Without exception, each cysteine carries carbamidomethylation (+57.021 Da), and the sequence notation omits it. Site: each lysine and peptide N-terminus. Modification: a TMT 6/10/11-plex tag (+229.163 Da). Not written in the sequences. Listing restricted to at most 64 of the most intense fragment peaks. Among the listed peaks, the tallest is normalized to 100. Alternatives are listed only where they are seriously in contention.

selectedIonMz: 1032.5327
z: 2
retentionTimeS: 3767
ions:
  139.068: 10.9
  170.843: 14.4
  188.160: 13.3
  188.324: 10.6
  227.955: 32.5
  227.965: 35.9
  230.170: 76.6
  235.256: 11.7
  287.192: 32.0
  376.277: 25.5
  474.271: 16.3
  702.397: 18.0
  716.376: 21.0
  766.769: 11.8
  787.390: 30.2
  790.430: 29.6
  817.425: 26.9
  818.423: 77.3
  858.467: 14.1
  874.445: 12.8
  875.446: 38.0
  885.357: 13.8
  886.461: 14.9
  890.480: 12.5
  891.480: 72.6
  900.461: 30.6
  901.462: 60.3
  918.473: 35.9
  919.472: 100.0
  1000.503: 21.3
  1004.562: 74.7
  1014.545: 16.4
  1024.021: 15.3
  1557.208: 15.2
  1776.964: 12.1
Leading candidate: GGGSGAGNVNFSQYYK
Chance of being right: 90%
Could also be: -
Chemical formula: C86[13C]8H140N22[15N]2O28 | Mass error: +1.5 ppm | Explained intensity: 26% | Bond coverage: 6 of 15 | Protein match: RE62284p (Ced-12, Q8MS15) | Protein positions: 340-355 | Taxon: Drosophila melanogaster | Order taken from the database: G2-N8, F11-Q13
Peak assignments: 230.170 = whole tag | 287.192 = b1 | 900.461 = y5-NH3 | 787.390 = b8 | 376.277 = y1 | 1000.503 = b10 | 702.397 = y3 | 1024.021 = precursor-NH3 2+ | 886.461 = b9 | 858.467 = a9

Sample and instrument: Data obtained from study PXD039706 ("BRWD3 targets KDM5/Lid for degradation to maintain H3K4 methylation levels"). The sample analysed here came from Drosophila melanogaster. Sample details: material: embryos; time: 18-24 h after egg laying; extract: anti-HA immunoprecipitation; mixed conditions: BRWD3-HA IP and Oregon-R control IP, 3 replicates each. Protein digestion was performed with trypsin. Fragmentation was carried out by HCD, with Orbitrap Fusion as the instrument.